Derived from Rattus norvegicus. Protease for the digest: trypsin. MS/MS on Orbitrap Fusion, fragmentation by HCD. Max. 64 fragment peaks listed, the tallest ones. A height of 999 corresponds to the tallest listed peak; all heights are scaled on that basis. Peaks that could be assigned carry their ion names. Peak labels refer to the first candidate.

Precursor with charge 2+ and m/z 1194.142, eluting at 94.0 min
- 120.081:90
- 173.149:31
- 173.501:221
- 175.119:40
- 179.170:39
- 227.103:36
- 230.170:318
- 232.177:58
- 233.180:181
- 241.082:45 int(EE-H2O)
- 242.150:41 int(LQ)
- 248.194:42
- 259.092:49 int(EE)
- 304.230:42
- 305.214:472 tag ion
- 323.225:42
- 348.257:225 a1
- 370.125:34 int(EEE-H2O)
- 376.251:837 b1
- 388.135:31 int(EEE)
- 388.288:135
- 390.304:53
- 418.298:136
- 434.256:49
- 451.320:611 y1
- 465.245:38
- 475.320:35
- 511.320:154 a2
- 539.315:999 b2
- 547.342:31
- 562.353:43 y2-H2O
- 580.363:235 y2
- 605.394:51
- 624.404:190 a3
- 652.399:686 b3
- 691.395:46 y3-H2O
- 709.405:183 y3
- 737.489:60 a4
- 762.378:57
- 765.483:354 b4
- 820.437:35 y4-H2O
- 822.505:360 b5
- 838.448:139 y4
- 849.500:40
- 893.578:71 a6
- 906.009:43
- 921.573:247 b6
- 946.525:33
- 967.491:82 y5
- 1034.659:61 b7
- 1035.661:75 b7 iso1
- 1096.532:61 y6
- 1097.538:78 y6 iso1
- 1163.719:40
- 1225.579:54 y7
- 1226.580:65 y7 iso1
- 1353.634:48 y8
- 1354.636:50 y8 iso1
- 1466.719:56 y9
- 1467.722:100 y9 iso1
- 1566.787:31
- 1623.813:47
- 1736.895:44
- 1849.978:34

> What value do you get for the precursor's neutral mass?
The neutral mass is 2386.269 Da, from (m/z − 1.00728) × 2.

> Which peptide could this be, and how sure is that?
[TMTpro]-AYILGVLQEEEEEEK[TMTpro]
Conf.: 99%
Other possibilities: nothing close

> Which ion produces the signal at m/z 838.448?
The ion observed at m/z 838.448 is y4. It represents the last 4 residues (EEEK), charge 1+.

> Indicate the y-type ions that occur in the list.
y1, y2, y3, y4, y5, y6, y7, y8 and y9.

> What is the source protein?
Coiled-coil domain-containing protein 43 (Ccdc43, Q5BK07), residues 40 to 54.